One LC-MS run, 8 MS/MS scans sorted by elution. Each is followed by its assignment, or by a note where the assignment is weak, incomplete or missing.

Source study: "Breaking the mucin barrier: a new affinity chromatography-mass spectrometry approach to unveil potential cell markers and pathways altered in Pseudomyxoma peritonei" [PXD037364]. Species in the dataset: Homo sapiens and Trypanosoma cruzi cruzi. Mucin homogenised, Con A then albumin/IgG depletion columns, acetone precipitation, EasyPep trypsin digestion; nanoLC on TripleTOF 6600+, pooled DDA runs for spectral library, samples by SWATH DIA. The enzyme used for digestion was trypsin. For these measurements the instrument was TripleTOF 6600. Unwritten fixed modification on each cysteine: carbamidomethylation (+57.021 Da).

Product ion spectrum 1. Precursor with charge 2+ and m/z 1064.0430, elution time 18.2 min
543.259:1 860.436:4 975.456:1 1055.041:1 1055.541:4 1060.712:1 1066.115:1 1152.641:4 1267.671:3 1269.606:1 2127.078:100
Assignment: KIQVLQQQADDAEERAER (60%)
Labelled peaks: 860.436: y7; 975.456: y8; 1152.641: b10; 1267.671: b11; 1055.041: parent-H2O 2+; 1055.541: parent-NH3 2+; 2127.078: parent

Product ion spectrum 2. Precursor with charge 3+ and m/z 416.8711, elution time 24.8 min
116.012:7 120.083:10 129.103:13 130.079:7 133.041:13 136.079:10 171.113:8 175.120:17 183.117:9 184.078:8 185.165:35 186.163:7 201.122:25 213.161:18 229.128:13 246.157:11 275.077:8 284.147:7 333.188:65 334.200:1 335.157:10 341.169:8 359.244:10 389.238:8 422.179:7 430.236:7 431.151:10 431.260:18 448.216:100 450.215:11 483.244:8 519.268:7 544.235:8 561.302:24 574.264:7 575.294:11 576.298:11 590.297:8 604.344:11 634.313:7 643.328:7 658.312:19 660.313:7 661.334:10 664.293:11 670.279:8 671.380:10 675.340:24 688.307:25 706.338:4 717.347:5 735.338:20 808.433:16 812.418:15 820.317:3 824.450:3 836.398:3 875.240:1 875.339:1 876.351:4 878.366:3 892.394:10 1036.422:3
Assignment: VIGSGCNLDSAR (99%)
Labelled peaks: 175.120: y1; 246.157: y2; 333.188: y3; 448.216: y4; 561.302: y5; 675.340: y6; 892.394: y8; 213.161: b2; 574.264: b6; 688.307: b7; 229.128: y2-NH3; 658.312: y6-NH3; 185.165: a2; 660.313: a7; 171.113: internal IG

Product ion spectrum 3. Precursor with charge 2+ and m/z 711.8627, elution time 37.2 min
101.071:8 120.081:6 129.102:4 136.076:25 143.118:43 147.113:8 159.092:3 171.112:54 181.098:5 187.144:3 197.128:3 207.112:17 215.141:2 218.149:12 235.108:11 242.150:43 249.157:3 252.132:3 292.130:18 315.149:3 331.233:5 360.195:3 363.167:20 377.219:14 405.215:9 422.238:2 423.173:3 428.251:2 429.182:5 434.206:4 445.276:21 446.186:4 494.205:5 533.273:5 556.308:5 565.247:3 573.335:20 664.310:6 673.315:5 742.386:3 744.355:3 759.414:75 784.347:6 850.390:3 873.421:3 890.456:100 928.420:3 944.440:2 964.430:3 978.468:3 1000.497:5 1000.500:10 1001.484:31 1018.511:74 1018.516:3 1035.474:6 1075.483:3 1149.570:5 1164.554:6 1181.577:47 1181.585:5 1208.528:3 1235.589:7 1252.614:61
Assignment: AVAYQMWQNLAK (99%)
Labelled peaks: 147.113: y1; 218.149: y2; 331.233: y3; 445.276: y4; 573.335: y5; 759.414: y6; 890.456: y7; 1018.516: y8; 1181.577: y9; 1252.614: y10; 171.112: b2; 242.150: b3; 405.215: b4; 533.273: b5; 664.310: b6; 850.390: b7; 129.102: y1-H2O; 428.251: y4-NH3; 556.308: y5-NH3; 742.386: y6-NH3; 873.421: y7-NH3; 1001.484: y8-NH3; 1164.554: y9-NH3; 1235.589: y10-NH3; 143.118: a2; 377.219: a4; 207.112: internal AY-CO; 235.108: internal AY; 292.130: internal YQ; 363.167: internal AYQ; 423.173: internal YQM; 446.186: internal QMW; 494.205: internal AYQM; 101.071: immonium Q; 136.076: immonium Y; 159.092: immonium W

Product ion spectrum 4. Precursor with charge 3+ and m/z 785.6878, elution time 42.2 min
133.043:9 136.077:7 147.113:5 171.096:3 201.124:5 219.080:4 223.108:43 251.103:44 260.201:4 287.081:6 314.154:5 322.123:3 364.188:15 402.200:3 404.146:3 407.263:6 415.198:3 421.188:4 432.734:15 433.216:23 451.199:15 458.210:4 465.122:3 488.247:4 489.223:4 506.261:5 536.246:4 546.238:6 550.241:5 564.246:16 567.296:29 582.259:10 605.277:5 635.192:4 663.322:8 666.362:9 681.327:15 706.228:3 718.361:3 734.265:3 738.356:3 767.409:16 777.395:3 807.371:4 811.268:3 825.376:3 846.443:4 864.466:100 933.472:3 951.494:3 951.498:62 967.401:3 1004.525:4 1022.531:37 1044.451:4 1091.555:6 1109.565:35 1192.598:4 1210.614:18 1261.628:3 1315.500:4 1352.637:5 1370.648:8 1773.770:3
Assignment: SYLSMVGSCCTSASPTVCFLK (99%)
Labelled peaks: 147.113: y1; 260.201: y2; 407.263: y3; 567.296: y4; 666.362: y5; 767.409: y6; 864.466: y7; 432.734: y7 2+; 951.498: y8; 1022.531: y9; 1109.565: y10; 1210.614: y11; 1370.648: y12; 1773.770: y16; 251.103: b2; 364.188: b3; 582.259: b5; 681.327: b6; 738.356: b7; 825.376: b8; 846.443: y7-H2O; 933.472: y8-H2O; 1004.525: y9-H2O; 1091.555: y10-H2O; 1192.598: y11-H2O; 1352.637: y12-H2O; 1044.451: y19-NH3 2+; 433.216: b4-H2O; 564.246: b5-H2O; 663.322: b6-H2O; 807.371: b8-H2O; 967.401: b9-H2O; 1315.500: b12-H2O; 223.108: a2; 201.124: internal LS; 219.080: internal SM; 421.188: internal CFL; 458.210: internal PTVC; 465.122: internal GSCC; 605.277: internal PTVCF; 718.361: internal PTVCFL; 133.043: immonium C(cam); 136.077: immonium Y

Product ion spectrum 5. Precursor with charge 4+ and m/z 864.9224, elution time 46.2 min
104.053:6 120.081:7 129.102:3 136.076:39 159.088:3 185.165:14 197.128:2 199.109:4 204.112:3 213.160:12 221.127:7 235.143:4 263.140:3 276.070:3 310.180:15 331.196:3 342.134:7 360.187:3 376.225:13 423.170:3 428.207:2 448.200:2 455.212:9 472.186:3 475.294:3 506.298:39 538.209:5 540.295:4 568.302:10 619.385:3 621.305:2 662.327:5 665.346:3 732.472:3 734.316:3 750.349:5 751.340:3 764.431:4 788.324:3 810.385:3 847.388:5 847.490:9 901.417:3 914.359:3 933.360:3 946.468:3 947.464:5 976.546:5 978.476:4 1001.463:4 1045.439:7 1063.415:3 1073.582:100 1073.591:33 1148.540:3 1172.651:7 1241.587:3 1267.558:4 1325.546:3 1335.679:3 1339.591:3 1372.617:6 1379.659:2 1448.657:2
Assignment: LVYVCDPVLGDKWDGEGSMYVPEDLLPVYK (90%)
Labelled peaks: 310.180: y2; 506.298: y4; 619.385: y5; 732.472: y6; 847.490: y7; 976.546: y8; 1073.591: y9; 1172.651: y10; 213.160: b2; 376.225: b3; 475.294: b4; 750.349: b6; 847.388: b7; 946.468: b8; 129.102: y1-H2O; 947.464: y17-H2O 2+; 185.165: a2; 197.128: internal PV; 235.143: internal VY-CO; 263.140: internal VY; 423.170: internal YVC; 455.212: internal PEDL; 472.186: internal VCDP; 568.302: internal PEDLL; 104.053: immonium M; 136.076: immonium Y

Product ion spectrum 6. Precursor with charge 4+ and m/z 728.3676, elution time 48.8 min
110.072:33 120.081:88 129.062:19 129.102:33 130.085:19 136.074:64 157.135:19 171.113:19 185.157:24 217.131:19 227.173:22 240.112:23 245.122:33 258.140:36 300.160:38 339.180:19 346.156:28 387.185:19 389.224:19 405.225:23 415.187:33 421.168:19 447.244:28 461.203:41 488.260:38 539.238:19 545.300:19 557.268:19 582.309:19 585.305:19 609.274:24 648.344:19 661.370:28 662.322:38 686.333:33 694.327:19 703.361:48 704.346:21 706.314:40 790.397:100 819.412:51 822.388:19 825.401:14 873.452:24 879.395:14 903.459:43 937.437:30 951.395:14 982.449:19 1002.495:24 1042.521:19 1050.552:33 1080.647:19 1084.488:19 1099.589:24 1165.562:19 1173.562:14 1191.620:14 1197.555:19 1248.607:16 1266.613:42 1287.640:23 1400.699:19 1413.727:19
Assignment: DGIEPGHIPGTVNIPFTDFLSQEGLEK (90%)
Labelled peaks: 703.361: y6; 790.397: y7; 1050.552: y9; 1165.562: y10; 1266.613: y11; 415.187: b4; 706.314: b7; 819.412: b8; 1287.640: b13; 1400.699: b14; 873.452: b17 2+; 129.102: y1-H2O; 130.085: y1-NH3; 686.333: y6-NH3; 387.185: y7-NH3 2+; 1248.607: y11-H2O; 1191.620: y22-NH3 2+; 258.140: a3; 405.225: internal PGHI; 461.203: internal PFTD; 110.072: immonium H; 120.081: immonium F

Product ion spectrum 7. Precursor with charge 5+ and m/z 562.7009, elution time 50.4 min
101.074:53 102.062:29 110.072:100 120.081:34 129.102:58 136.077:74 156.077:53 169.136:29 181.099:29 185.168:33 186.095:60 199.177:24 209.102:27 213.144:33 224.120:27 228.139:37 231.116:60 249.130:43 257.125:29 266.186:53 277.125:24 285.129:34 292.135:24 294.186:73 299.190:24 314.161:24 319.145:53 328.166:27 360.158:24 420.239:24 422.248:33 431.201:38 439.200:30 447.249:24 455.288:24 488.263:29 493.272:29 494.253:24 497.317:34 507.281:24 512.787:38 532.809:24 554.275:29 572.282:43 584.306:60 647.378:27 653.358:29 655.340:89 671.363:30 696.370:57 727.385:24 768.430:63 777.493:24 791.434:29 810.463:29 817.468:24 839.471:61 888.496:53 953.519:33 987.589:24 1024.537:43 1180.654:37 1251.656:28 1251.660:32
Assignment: EFTPPVQAAYQKVVAGVANALAHKYH (90%)
Labelled peaks: 156.077: y1; 319.145: y2; 224.120: y3 2+; 584.306: y4; 655.340: y5; 328.166: y5 2+; 768.430: y6; 839.471: y7; 420.239: y7 2+; 1024.537: y9; 1251.660: y12; 277.125: b2; 572.282: b5; 360.158: b3-H2O; 257.125: internal ANA; 110.072: immonium H; 120.081: immonium F; 136.077: immonium Y

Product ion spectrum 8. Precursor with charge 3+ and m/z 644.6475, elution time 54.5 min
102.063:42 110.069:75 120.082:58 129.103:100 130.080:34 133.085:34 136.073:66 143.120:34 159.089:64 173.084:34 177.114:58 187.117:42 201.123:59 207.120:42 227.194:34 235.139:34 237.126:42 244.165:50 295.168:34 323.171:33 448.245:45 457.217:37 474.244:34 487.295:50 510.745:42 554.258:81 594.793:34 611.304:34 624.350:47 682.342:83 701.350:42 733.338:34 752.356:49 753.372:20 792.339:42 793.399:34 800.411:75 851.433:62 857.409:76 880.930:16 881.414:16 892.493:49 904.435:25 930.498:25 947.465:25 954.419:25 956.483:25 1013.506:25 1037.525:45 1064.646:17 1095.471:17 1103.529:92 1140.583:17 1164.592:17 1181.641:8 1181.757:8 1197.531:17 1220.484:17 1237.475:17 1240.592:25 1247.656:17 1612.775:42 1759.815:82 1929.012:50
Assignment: AFTVCLHFYTELSSTR (90%)
Labelled peaks: 793.399: y7; 956.483: y8; 1103.529: y9; 1612.775: y13; 857.409: y14 2+; 1240.592: b10; 110.069: immonium H; 120.082: immonium F; 136.073: immonium Y